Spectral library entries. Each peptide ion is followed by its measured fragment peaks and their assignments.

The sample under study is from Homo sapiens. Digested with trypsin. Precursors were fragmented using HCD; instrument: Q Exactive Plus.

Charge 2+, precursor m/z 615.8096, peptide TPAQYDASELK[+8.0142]
136.08 ... 8 = immonium Y
137.10 ... 31
137.12 ... 40 = y1-H2O
141.10 ... 34 = internal PA-CO
151.14 ... 4
153.10 ... 10
155.08 ... 8
155.13 ... 63 = y1
169.10 ... 39 = internal PA
171.11 ... 84 = a2
175.13 ... 5
181.10 ... 5 = b2-H2O
183.08 ... 8
186.12 ... 5
199.07 ... 5 = internal SE-H2O
199.11 ... 71 = b2
200.10 ... 23 = internal AQ
204.12 ... 3
207.11 ... 4
208.11 ... 5
217.08 ... 4 = internal SE
226.12 ... 4
235.11 ... 4
237.12 ... 5
247.11 ... 4
250.20 ... 7 = y2-H2O
252.13 ... 23 = b3-H2O
264.22 ... 3
268.21 ... 56 = y2
269.16 ... 5 = y5-H2O^2+
270.11 ... 4 = internal ASE-H2O
270.14 ... 33 = b3
287.17 ... 14
288.12 ... 4 = internal ASE
292.13 ... 4 = internal QY
297.16 ... 38 = internal PAQ
341.23 ... 3
350.14 ... 4 = internal YDA
363.17 ... 3 = internal AQY
370.21 ... 4 = a4
379.24 ... 5 = y3-H2O
381.18 ... 4 = b4-NH3
385.13 ... 4
390.13 ... 6
397.25 ... 8 = y3
398.20 ... 20 = b4
403.15 ... 5 = internal DASE
407.15 ... 4
460.22 ... 5 = internal PAQY
461.16 ... 7
472.24 ... 10 = y8-H2O^2+
478.19 ... 5 = internal AQYD
484.29 ... 19 = y4
516.23 ... 5
530.19 ... 4
533.27 ... 4
537.35 ... 7
548.20 ... 7
549.22 ... 4
555.32 ... 39 = y5
556.33 ... 8
556.77 ... 15 = y10-NH3^2+
561.27 ... 5 = b5
565.29 ... 73 = y10^2+
566.30 ... 14
575.25 ... 11 = internal PAQYD
598.33 ... 4
606.81 ... 5 = p-H2O^2+
607.34 ... 14
646.28 ... 4
670.35 ... 39 = y6
676.28 ... 9
677.27 ... 4
679.29 ... 3
694.27 ... 4
747.32 ... 7
748.31 ... 4
765.31 ... 4
815.40 ... 4 = y7-H2O
816.36 ... 6 = b8-H2O
817.35 ... 3 = b8-NH3
829.42 ... 4
833.41 ... 96 = y7
862.36 ... 7
863.36 ... 4
926.44 ... 4
943.46 ... 12 = y8-H2O
944.45 ... 41 = y8-NH3
945.44 ... 23
946.42 ... 8
957.48 ... 4
961.47 ... 59 = y8
963.46 ... 10
964.39 ... 5
997.47 ... 10
1014.49 ... 3 = y9-H2O
1015.49 ... 7 = y9-NH3
1028.52 ... 6
1032.51 ... 100 = y9
1129.56 ... 11 = y10
How sure: very high, 99%